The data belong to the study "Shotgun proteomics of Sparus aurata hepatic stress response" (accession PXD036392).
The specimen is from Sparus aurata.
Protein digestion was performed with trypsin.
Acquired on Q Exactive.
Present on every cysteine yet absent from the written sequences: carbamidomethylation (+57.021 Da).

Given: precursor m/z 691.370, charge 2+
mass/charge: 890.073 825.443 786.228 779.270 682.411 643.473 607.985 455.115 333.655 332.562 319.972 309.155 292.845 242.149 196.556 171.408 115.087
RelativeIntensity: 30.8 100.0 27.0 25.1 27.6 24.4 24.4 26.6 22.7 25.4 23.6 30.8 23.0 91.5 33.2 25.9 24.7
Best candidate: LQVTDPEPEVVR
Match probability: 60%
Close rivals: n/a
Explained peaks: b2 = 242.149, y7 = 825.443